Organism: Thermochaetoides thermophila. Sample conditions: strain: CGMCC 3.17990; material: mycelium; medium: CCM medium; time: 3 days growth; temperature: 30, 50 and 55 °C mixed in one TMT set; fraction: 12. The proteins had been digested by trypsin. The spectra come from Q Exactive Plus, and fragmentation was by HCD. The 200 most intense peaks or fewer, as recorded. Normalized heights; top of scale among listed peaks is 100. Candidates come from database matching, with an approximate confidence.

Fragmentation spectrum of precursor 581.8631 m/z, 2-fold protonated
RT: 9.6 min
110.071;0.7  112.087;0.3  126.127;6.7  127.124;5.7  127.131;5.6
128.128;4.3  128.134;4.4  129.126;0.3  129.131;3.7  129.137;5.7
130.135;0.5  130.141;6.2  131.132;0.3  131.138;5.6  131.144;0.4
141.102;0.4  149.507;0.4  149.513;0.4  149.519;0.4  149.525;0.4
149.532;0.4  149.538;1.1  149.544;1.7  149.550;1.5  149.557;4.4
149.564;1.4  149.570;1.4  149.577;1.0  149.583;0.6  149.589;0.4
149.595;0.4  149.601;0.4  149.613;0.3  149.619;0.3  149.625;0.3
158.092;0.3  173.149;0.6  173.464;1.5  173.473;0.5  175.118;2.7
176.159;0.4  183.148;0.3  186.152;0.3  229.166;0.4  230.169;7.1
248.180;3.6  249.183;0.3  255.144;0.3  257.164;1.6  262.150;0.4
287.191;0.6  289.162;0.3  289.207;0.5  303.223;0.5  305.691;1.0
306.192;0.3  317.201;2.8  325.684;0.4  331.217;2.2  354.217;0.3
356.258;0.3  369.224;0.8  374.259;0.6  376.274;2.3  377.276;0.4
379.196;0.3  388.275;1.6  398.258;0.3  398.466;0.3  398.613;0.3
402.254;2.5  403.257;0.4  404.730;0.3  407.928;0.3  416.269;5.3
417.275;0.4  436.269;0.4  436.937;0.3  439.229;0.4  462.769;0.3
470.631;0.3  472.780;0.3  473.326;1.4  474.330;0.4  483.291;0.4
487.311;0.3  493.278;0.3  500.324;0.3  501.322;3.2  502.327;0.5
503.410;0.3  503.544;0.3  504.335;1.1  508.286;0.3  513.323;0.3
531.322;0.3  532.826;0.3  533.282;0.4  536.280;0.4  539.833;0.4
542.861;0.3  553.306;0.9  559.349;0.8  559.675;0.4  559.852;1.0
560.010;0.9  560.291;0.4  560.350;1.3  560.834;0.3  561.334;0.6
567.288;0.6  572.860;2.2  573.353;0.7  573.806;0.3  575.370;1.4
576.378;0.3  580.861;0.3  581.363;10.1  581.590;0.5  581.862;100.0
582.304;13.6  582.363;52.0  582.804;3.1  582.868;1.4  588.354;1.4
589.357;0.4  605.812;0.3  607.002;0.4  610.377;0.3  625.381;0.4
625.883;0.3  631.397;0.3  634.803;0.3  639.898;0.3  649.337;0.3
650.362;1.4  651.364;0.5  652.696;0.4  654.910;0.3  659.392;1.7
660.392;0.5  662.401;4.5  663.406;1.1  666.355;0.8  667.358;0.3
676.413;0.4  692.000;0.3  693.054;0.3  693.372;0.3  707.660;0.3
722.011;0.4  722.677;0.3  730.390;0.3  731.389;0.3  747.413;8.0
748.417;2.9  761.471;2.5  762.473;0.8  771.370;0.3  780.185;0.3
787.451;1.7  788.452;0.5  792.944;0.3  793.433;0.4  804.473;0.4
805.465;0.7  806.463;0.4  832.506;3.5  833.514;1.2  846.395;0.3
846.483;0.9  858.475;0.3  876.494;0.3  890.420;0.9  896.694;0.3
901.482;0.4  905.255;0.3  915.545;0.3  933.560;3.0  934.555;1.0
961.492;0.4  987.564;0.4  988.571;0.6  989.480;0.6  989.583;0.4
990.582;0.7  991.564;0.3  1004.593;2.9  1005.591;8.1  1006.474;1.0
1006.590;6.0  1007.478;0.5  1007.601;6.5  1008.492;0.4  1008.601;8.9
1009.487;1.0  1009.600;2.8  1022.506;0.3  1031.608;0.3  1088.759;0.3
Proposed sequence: [TMT6plex]-TAVSAQK[TMT6plex]
Probability correct: 0.99
Mods: a TMT 6/10/11-plex tag on the N-terminus and a TMT 6/10/11-plex tag on K7
Share of listed intensity explained: 61%
Cleavages seen: 6 of 6
Protein match: Multifunctional tryptophan biosynthesis protein (CTHT_0070860, G0SFH6)
Measured neutral mass: 1161.712 Da
Assigned peaks: 126.127 (reporter ion), 127.124 (reporter ion), 127.131 (reporter ion), 128.128 (reporter ion), 128.134 (reporter ion), 129.126 (reporter ion), 129.131 (reporter ion), 129.137 (reporter ion), 130.135 (reporter ion), 130.141 (reporter ion), 131.132 (reporter ion), 131.138 (reporter ion), 131.144 (reporter ion), 230.169 (whole tag), 303.223 (a1), 331.217 (b1), 374.259 (a2), 376.274 (y1), 377.276 (y1 iso1), 402.254 (b2), 403.257 (b2 iso1), 473.326 (a3), 474.330 (a3 iso1), 487.311 (y2-NH3), 501.322 (b3), 502.327 (b3 iso1), 504.335 (y2), 572.860 (prec-H2O²⁺), 573.353 (prec-NH3²⁺), 575.370 (y3), 576.378 (y3 iso1), 581.862 (prec²⁺), 582.363 (prec²⁺ iso1), 582.868 (prec²⁺ iso2), 588.354 (b4), 589.357 (b4 iso1), 631.397 (a5), 659.392 (b5), 660.392 (b5 iso1), 662.401 (y4), 663.406 (y4 iso1), 761.471 (y5), 762.473 (y5 iso1), 787.451 (b6), 788.452 (b6 iso1), 832.506 (y6), 833.514 (y6 iso1)